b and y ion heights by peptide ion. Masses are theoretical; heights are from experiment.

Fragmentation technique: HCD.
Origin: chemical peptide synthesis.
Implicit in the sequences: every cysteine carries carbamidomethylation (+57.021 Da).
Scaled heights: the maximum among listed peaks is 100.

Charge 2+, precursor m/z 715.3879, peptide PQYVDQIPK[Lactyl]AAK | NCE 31
Mz 147.113 Int 12 [y1]; Mz 218.150 Int 12 [y2]; Mz 226.119 Int 99 [b2]; Mz 289.187 Int 9 [y3];
Mz 389.182 Int 42 [b3]; Mz 488.250 Int 11 [b4]; Mz 489.303 Int 4 [y4]; Mz 571.298 Int 1 [b9++];
Mz 586.356 Int 100 [y5]; Mz 602.832 Int 1 [y10++]; Mz 603.277 Int 10 [b5]; Mz 699.440 Int 13 [y6];
Mz 731.336 Int 8 [b6]; Mz 827.499 Int 11 [y7]; Mz 844.420 Int 8 [b7]; Mz 941.473 Int 2 [b8];
Mz 942.525 Int 30 [y8]; Mz 1041.594 Int 20 [y9]; Mz 1141.589 Int 1 [b9]; Mz 1204.657 Int 37 [y10];
Mz 1212.626 Int 1 [b10]; Mz 1332.716 Int 2 [y11]

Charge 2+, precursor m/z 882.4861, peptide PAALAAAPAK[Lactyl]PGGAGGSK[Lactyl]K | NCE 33
Mz 147.113 Int 3 [y1]; Mz 169.097 Int 18 [b2]; Mz 240.134 Int 47 [b3]; Mz 347.229 Int 3 [y2];
Mz 353.218 Int 28 [b4]; Mz 424.255 Int 30 [b5]; Mz 495.293 Int 35 [b6]; Mz 548.304 Int 4 [y5];
Mz 566.330 Int 18 [b7]; Mz 676.362 Int 4 [y7]; Mz 733.384 Int 3 [y8]; Mz 830.437 Int 100 [y9];
Mz 1030.553 Int 10 [y10]; Mz 1101.590 Int 4 [y11]; Mz 1198.643 Int 95 [y12]; Mz 1269.680 Int 26 [y13];
Mz 1340.717 Int 15 [y14]; Mz 1411.754 Int 10 [y15]

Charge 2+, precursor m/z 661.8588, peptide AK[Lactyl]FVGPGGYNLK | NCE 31
Mz 147.113 Int 28 [y1]; Mz 260.197 Int 1 [y2]; Mz 272.160 Int 100 [b2]; Mz 374.240 Int 7 [y3];
Mz 419.229 Int 47 [b3]; Mz 518.297 Int 3 [b4]; Mz 526.282 Int 1 [y10++]; Mz 532.264 Int 5 [b10++];
Mz 537.303 Int 1 [y4]; Mz 594.325 Int 1 [y5]; Mz 626.340 Int 5 [y11++]; Mz 651.346 Int 7 [y6];
Mz 729.393 Int 2 [b7]; Mz 748.399 Int 38 [y7]; Mz 805.420 Int 74 [y8]; Mz 904.489 Int 25 [y9];
Mz 1051.557 Int 40 [y10]